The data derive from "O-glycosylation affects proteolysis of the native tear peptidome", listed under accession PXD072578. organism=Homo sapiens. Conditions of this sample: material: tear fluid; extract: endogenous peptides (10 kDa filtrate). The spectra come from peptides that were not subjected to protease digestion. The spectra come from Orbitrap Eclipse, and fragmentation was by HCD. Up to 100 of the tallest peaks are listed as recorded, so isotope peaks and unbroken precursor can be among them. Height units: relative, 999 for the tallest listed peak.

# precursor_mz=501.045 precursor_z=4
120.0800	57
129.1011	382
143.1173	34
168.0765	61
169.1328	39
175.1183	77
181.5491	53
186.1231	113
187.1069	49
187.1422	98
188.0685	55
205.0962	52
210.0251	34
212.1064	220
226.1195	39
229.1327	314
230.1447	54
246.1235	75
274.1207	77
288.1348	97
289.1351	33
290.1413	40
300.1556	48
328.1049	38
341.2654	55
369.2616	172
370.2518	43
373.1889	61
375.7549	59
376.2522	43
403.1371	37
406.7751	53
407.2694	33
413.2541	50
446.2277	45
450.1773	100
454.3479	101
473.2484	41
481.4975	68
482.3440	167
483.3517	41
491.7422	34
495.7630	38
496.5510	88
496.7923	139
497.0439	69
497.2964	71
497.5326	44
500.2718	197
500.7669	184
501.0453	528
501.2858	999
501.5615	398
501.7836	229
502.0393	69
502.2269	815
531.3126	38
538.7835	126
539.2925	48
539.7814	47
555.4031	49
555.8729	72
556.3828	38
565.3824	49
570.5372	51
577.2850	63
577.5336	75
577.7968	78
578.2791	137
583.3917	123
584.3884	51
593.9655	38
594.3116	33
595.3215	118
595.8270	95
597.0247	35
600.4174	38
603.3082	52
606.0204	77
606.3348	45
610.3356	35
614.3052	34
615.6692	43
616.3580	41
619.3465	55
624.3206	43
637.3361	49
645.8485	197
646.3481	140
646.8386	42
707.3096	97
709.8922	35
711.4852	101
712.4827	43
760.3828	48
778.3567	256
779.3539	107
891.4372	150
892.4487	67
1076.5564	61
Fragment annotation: 175.1183 y1 | 290.1413 y2 | 450.1773 y3 | 578.2791 y4 | 707.3096 y5 | 778.3567 y6 | 891.4372 y7 | 446.2277 y7++ | 1076.5564 y9 | 538.7835 y9++ | 595.3215 y10++ | 645.8485 y11++ | 709.8922 y12++ | 369.2616 b3 | 482.3440 b4 | 583.3917 b5 | 711.4852 b6 | 406.7751 b7++ | 555.8729 b10++ | 637.3361 y11-NH3++ | 120.0800 b2-NH3++ | 565.3824 b5-H2O | 341.2654 a3 | 454.3479 a4 | 496.5510 p-H2O++++ | 496.7923 p-NH3++++ | 501.0453 p++++ | 483.3517 b4 iso1 | 497.0439 p-NH3++++ iso1 | 497.2964 p-NH3++++ iso2 | 595.8270 y10++ iso1 | 646.3481 y11++ iso1 | 712.4827 b6 iso1 | 779.3539 y6 iso1
Candidate sequences:
1. RVLITKTLGKIAEKC(cam)DR	0.99
PTMs: carbamidomethylation on C15
Molecular formula: C86H157N27O25S
Matched intensity: 36%
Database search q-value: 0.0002
Source protein: Secretoglobin family 1D member 1 (SCGB1D1, O95968)
Location: 74-90
Species: Homo sapiens
Order not fixed by the main ion series: R1-L3, G9-K10